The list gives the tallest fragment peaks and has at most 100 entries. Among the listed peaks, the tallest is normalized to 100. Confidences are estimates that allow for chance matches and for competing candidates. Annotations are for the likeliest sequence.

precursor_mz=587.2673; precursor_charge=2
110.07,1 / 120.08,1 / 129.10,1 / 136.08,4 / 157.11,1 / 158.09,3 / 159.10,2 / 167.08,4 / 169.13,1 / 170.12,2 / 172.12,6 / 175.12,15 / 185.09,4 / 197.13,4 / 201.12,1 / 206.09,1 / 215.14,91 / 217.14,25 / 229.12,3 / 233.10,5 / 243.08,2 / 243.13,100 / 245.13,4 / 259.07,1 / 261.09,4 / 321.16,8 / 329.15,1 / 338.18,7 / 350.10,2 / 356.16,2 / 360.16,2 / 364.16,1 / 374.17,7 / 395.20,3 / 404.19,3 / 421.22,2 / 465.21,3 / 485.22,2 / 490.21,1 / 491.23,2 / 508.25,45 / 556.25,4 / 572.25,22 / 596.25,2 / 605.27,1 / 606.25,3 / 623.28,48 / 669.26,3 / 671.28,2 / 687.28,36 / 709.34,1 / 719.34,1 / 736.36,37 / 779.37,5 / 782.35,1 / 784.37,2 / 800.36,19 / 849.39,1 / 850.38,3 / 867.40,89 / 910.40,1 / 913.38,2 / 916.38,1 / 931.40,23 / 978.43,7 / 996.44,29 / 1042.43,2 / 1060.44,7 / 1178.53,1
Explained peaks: 175.12 (y1), 338.18 (y2), 485.22 (y3), 572.25 (y4), 687.28 (y5), 800.36 (y6), 931.40 (y7), 1060.44 (y8), 243.13 (b2), 374.17 (b3), 157.11 (y1-H2O), 158.09 (y1-NH3), 321.16 (y2-NH3), 421.22 (y3-CH4SO), 508.25 (y4-CH4SO), 623.28 (y5-CH4SO), 669.26 (y5-H2O), 736.36 (y6-CH4SO), 782.35 (y6-H2O), 867.40 (y7-CH4SO), 913.38 (y7-H2O), 996.44 (y8-CH4SO), 1042.43 (y8-H2O), 356.16 (b3-H2O), 215.14 (a2), 201.12 (int ID-CO), 217.14 (int MI-CO), 229.12 (int ID), 233.10 (int EM-CO), 245.13 (int MI), 261.09 (int EM), 350.10 (int DSM[Oxidation]), 360.16 (int MID), 136.08 (immonium Y)
Suggested sequence: IEMIDSM[Oxidation]YR (99%)
Modified residues: oxidation on M7
Chemical formula: C49H80N12O17S2
Calculated mass: 1172.5206 Da
Explained intensity: 89%

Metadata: Species listed for the study: Spodoptera frugiperda and Trichoplusia ni. Conditions of this sample: strain: Sf21; material: cells; extract: tryptic peptides, high pH reversed-phase prefractionated; method: MaxQuant Andromeda peak list, HCD FTMS. The digestion used trypsin. The software merged each recognised isotope cluster into one peak at charge 1.